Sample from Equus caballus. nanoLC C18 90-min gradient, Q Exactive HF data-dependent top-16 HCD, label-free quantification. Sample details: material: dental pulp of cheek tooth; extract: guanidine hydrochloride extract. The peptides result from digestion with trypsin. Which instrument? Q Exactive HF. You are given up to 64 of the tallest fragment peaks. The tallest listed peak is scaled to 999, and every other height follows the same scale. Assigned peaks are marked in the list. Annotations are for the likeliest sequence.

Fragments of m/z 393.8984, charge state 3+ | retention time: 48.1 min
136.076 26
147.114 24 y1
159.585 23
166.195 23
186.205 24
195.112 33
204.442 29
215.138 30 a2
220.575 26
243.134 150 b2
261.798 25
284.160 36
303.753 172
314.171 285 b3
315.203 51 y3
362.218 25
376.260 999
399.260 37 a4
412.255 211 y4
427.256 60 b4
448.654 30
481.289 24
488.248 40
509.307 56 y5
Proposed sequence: LEAIIMPPPAK (0.99)
Formula: C55H94N12O14S
Calculated mass: 1178.6733 Da
Share of listed intensity explained: 37%
Cleavages seen: 7 of 10
Species: Equus caballus
Order not fixed by the main ion series: L1-E2, I5-M6, P9-A10